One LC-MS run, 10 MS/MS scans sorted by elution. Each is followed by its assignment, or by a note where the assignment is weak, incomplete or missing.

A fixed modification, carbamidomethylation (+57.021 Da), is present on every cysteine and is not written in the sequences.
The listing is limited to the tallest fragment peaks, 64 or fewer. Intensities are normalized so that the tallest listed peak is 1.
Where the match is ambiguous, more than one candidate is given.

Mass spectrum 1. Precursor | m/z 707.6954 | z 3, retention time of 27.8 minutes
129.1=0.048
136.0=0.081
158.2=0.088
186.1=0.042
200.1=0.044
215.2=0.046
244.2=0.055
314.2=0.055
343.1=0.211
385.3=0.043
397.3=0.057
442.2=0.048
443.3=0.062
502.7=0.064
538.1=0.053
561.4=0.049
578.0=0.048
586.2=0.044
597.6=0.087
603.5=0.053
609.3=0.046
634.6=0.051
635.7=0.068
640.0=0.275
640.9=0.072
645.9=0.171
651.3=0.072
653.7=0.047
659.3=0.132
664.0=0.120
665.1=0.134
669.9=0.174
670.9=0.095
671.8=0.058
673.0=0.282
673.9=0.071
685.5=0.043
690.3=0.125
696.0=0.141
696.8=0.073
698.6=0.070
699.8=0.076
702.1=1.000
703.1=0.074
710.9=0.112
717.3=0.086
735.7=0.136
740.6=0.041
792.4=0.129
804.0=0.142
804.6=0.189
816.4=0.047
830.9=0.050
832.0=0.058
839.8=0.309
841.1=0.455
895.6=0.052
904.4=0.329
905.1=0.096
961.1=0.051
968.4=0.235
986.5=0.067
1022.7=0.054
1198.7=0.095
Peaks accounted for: 244.2 (y2 +PK); 816.4 (y7); 735.7 (y13(2+)); 804.0 (y14(2+) +H); 839.8 (y15(2+) +A); 904.4 (y16(2+) +E); 968.4 (y17(2+) +Q); 645.9 (y17(3+)); 186.1 (b2 +NA); 314.2 (b3 +Q); 443.3 (b4 +E); 651.3 (b6 +AH); 804.6 (b15(2+)); 129.1 (y1-H2O); 158.2 (a2)
Candidate: NAQEAHEAVRPTDMGRLPK isolated at M+1 [very high, 99%]
Formula: C88H146N30O29S

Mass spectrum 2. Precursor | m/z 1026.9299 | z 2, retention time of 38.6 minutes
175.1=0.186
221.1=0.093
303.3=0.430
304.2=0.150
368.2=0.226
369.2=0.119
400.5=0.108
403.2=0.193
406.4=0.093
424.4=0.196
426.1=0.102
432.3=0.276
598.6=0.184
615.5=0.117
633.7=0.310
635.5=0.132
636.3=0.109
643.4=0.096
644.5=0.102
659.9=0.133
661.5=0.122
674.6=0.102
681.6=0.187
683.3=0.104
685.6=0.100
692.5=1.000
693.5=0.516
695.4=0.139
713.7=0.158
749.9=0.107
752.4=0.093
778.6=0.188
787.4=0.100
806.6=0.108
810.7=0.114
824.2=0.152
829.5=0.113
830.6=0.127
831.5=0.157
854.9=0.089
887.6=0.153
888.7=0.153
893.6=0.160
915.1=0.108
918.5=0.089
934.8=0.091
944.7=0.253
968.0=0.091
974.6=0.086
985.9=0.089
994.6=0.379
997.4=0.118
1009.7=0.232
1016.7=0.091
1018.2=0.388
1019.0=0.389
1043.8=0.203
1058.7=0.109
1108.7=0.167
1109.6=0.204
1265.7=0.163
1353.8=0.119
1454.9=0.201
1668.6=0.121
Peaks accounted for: 175.1 (y1 +R); 303.3 (y3 +GA); 432.3 (y4 +E); 692.5 (y6 +PY); 806.6 (y7 +N); 893.6 (y8 +S); 994.6 (y9 +T); 1108.7 (y10 +N); 1353.8 (y12 +NM); 1454.9 (y13 +T); 221.1 (b2 +YG); 368.2 (b3 +M(ox)); 598.6 (b5 +TE); 1058.7 (b9); 693.5 (y6 13C)
Candidate: YGM(ox)TETNMNTSNPYEGAR isolated at M+1 [very high, 98%]
Formula: C83H126N24O33S2

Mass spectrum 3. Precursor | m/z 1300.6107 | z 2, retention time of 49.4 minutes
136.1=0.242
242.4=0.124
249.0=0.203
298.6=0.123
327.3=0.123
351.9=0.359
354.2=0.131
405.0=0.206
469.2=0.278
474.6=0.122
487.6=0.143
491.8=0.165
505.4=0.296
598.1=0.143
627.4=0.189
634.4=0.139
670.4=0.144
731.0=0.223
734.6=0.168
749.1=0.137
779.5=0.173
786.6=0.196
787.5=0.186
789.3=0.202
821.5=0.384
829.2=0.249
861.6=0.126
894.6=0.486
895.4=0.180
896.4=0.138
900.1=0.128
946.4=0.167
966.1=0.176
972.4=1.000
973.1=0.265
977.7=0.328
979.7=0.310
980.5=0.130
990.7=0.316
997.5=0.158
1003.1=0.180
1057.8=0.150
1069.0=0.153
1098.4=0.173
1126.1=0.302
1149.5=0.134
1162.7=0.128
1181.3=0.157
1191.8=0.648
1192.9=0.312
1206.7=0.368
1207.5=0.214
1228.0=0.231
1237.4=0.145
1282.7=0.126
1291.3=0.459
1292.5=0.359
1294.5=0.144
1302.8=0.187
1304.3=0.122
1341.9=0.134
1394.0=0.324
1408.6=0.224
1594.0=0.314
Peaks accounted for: 505.4 (y5); 979.7 (y9); 1191.8 (y11 +PD); 1394.0 (y13 +SD); 779.5 (b7); 894.6 (b8 +D); 1206.7 (b11 +IAQ); 1408.6 (b13 +SD); 242.4 (y2-H2O); 861.6 (y8-NH3); 990.7 (b9-NH3); 1291.3 (p-H2O(2+)); 136.1 (imm Y); 895.4 (b8 13C); 1192.9 (y11 13C)
Candidate: GMYIQGEDIAQSDPDTHHVTSGLK isolated at M+1 [very low, 35%]

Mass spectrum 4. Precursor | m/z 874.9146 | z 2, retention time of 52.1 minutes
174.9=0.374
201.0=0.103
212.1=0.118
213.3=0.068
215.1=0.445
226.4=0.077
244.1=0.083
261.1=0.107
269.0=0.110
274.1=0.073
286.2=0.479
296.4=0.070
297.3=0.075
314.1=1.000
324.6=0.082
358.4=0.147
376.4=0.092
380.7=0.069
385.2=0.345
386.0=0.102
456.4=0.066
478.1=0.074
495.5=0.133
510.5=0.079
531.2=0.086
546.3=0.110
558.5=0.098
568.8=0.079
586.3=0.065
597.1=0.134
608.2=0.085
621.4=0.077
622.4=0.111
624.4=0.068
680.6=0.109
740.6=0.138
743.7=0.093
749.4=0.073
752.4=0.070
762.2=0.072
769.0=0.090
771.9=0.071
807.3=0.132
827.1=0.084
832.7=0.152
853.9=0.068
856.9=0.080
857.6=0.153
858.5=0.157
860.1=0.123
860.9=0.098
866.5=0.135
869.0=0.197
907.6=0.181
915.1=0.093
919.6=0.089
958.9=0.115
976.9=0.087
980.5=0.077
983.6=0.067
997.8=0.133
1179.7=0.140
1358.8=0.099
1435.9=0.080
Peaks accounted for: 244.1 (y2 +PK); 358.4 (y3 +N); 546.3 (y5 +TS); 1179.7 (y10); 1435.9 (y13 +AAN); 215.1 (b2 +(carb)-GN); 314.1 (b3 +V); 385.2 (b4 +A); 456.4 (b5 +A); 297.3 (b3-NH3); 286.2 (a3); 386.0 (b4 13C)
Candidate: (carb)-GNVAANDQNYLTSNPK [high, 90%]
Formula: C72H113N23O28

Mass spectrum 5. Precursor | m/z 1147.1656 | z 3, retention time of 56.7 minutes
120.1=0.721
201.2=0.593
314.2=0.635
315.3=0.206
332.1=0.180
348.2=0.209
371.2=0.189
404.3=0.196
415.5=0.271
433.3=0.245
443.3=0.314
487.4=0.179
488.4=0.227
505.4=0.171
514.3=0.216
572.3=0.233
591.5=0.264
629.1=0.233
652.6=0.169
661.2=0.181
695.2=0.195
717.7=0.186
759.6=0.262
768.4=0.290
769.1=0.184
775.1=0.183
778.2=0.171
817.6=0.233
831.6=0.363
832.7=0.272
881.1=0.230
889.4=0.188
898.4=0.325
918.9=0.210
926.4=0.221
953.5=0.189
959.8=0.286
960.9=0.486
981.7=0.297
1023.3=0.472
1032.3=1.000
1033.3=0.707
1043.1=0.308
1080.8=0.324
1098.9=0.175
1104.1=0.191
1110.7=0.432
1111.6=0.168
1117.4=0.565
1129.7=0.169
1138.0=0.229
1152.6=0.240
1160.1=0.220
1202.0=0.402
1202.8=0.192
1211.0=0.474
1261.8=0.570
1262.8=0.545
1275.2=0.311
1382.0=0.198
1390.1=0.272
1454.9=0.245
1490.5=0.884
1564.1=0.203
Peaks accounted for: 404.3 (y4); 889.4 (y17(2+)); 953.5 (y19(2+) +GA); 1032.3 (y21(2+) +TG); 1117.4 (y23(2+) +AV); 1211.0 (y25(2+) +AD); 1275.2 (y26(2+) +E); 1390.1 (y28(2+) +DD); 1454.9 (y29(2+) +E); 1564.1 (y31(2+) +FA); 1043.1 (y31(3+)); 1080.8 (y32(3+) +L); 201.2 (b2 +EA); 314.2 (b3 +L); 661.2 (b6 +FAE); 831.6 (b17(2+)); 1104.1 (b22(2+)); 1152.6 (b23(2+) +P); 443.3 (b4-H2O); 514.3 (b5-H2O); 433.3 (a4); 1490.5 (y14 or y30(2+)); 120.1 (imm F)
Candidate: EALFAEDDEADAVTGGAATDEKPSESNN(deam)EAAADK [low, 40%]; or EALFAEDDEADAVTGGAATDEKPSESN(deam)NEAAADK [very low, 25%]
Localization is not certain.

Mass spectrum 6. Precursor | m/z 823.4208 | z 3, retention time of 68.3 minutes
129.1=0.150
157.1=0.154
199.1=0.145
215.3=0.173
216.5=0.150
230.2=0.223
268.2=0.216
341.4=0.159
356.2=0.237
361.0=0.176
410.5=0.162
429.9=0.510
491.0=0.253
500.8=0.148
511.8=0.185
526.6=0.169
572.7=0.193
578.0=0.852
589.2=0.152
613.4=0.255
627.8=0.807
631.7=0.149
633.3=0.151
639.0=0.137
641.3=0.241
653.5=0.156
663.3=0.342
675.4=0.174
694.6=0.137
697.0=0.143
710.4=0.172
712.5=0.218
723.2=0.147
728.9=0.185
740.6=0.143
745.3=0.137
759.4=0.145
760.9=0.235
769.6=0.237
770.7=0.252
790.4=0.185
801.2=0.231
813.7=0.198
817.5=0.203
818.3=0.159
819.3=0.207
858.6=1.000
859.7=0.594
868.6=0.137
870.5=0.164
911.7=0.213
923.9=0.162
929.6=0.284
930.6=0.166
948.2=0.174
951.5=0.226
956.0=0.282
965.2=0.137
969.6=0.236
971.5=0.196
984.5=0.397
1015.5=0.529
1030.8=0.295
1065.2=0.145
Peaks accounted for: 858.6 (y8); 429.9 (y8(2+)); 929.6 (y9 +A); 1030.8 (y10 +T); 572.7 (y11(2+) +L); 641.3 (b7); 712.5 (b8 +A); 870.5 (b10 +AS); 969.6 (b11 +V); 578.0 (b13(2+) +QG); 627.8 (b14(2+) +V); 951.5 (b11-H2O); 710.4 (b16-H2O(2+)); 613.4 (a7); 817.5 (p-H2O(3+)); 859.7 (y8 13C); 930.6 (y9 13C)
Candidate: NGPGEGEAASVQGVALTAPTAVSVER isolated at M+1 [high, 90%]
Formula: C103H171N31O39

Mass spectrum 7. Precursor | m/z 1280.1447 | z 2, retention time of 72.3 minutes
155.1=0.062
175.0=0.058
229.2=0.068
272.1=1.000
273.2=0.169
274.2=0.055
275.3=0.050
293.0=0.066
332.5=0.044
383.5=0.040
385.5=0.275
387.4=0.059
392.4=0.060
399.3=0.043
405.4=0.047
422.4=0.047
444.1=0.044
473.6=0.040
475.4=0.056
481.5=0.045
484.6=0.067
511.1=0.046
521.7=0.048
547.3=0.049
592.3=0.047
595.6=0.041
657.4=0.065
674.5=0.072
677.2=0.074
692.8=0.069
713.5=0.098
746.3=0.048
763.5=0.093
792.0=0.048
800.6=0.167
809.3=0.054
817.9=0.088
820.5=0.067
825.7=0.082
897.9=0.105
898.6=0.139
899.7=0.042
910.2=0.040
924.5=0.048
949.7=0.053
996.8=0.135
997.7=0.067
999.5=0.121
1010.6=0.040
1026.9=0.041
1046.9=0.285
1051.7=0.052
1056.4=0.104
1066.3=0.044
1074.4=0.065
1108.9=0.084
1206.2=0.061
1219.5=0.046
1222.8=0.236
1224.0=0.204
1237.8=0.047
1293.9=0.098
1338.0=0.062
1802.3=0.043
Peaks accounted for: 272.1 (y2 +PR); 385.5 (y3 +I); 484.6 (y4 +V); 713.5 (y6 +TQ); 800.6 (y7 +S); 996.8 (y9 +PV); 1222.8 (y11 +PE); 1293.9 (y12 +A); 229.2 (b2 +VE); 820.5 (b7); 595.6 (y5-NH3); 1108.9 (y10-NH3); 592.3 (a5); 1237.8 (a11); 997.7 (y9 13C); 1224.0 (y11 13C)
Candidate: VEEYVAEQM(ox)GLAPEPVSTQVIPR isolated at M+1 [high, 95%]
Formula: C112H180N28O38S

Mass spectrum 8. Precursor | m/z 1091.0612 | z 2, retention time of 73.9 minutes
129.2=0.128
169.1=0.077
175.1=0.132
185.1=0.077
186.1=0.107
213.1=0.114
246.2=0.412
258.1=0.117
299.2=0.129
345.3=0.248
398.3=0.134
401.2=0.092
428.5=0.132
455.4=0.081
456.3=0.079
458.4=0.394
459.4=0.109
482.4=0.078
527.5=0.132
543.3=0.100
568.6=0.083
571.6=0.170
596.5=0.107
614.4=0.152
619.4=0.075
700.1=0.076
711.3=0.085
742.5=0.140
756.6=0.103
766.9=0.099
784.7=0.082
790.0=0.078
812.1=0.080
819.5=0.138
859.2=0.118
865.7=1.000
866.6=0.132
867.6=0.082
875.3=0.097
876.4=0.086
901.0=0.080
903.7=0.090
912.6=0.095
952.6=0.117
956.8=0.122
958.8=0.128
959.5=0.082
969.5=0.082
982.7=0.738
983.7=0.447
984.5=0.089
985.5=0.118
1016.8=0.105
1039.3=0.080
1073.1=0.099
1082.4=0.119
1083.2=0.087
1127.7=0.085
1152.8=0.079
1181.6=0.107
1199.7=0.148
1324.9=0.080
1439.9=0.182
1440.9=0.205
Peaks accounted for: 175.1 (y1 +R); 246.2 (y2 +A); 345.3 (y3 +V); 458.4 (y4 +L); 571.6 (y5 +I); 756.6 (y7 +NA); 982.7 (y9 +PE); 1152.8 (y11 +GL); 1324.9 (y13 +GD); 1439.9 (y14 +N(deam)); 784.7 (y15(2+) +Q); 956.8 (y18(2+) +QES); 398.3 (b4); 527.5 (b5 +E); 614.4 (b6 +S); 742.5 (b7 +Q); 1199.7 (b12); 596.5 (b6-H2O); 1181.6 (b12-H2O); 185.1 (a2); 1082.4 (p-H2O(2+)); 459.4 (y4 13C); 983.7 (y9 13C); 1440.9 (y14 13C)
Candidate: LVGQESQN(deam)GDGLPENAILVAR [high, 95%]
Formula: C92H153N27O34

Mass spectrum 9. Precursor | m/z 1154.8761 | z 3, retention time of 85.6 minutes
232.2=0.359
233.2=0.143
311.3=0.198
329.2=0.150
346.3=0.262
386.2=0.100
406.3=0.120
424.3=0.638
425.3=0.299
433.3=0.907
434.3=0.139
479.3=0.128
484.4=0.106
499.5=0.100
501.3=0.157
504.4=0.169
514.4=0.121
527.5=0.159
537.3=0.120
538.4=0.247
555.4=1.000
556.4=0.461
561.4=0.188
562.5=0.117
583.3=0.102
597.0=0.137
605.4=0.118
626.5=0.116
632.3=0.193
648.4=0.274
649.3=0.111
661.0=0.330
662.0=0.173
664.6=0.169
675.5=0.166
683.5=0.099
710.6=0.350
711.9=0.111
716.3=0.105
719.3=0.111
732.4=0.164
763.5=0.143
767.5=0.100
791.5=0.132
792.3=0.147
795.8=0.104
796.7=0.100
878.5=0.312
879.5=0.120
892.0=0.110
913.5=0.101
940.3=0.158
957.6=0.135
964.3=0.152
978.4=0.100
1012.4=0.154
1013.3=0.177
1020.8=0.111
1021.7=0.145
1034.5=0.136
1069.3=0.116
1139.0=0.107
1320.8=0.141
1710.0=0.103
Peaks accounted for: 232.2 (y2 +GR); 346.3 (y3 +N); 433.3 (y4 +S); 504.4 (y5 +A); 561.4 (y6 +G); 648.4 (y7 +S); 763.5 (y8 +D); 878.5 (y9 +D); 1034.5 (y11 +GV); 661.0 (y15(2+)); 710.6 (y16(2+) +V); 311.3 (b3 +PVN); 424.3 (b4 +L); 555.4 (b5 +M); 767.5 (b7 +P(ox)V); 1021.7 (b20(2+)); 406.3 (b4-H2O); 538.4 (b5-NH3); 537.3 (b5-H2O or y12-H2O(2+)); 434.3 (y4 13C); 556.4 (b5 13C); 649.3 (y7 13C); 879.5 (y9 13C)
Candidate: PVNLMP(ox)VNAADSASLTDESIVGGDGGVDDSGASNGR isolated at M+2 [low, 45%]; or PVNLM(ox)PVNAADSASLTDESIVGGDGGVDDSGASNGR isolated at M+2 [low, 40%]
Localization is not certain.

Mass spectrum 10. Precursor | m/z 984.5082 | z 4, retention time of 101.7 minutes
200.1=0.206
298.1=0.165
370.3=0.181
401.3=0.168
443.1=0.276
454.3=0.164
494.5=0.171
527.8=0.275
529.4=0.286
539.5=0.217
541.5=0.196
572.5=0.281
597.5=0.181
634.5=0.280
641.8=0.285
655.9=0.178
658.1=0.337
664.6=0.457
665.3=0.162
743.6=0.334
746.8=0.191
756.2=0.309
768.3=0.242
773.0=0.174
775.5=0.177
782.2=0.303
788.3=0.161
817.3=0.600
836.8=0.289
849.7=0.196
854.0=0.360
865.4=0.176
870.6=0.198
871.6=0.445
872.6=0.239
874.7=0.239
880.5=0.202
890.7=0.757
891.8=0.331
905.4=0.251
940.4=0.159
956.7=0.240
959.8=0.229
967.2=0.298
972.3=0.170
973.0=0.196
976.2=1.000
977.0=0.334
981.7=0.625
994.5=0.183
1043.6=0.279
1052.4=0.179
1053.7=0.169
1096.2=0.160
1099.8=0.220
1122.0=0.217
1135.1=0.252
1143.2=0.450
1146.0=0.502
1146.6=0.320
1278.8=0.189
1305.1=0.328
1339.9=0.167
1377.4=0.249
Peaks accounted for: 541.5 (y5); 743.6 (y7 +N(deam)S); 890.7 (y8 +F); 1053.7 (y9 +Y); 905.4 (y16(2+)); 1099.8 (y19(2+) +NFK); 1143.2 (y20(2+) +S); 1305.1 (y23(2+) +PII); 1146.0 (y31(3+)); 871.6 (b9); 664.6 (b13(2+)); 1377.4 (b26(2+)); 1278.8 (y11-NH3); 956.7 (a10); 872.6 (b9 13C); 891.8 (y8 13C)
Candidate: GLMAKPSGEIIETPIISNFKEGLDVLEYFN(deam)STHGAR [very low, 35%]; or GLMAKPSGEIIETPIISNFKEGLDVLEYFNSTHGAR isolated at M+1 [very low, 5%]
A deamidated peptide is hard to tell from a heavier isotope of the unmodified one.

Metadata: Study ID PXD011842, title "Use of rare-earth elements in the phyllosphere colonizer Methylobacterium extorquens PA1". In terms of species, the sample is from Methylorubrum extorquens PA1. Sample conditions: strain: PA1; material: bacterial cells. The enzyme used for digestion was trypsin. MS instrument: Orbitrap Fusion | fragmentation: HCD. Fragment tolerance: 0.5 m/z.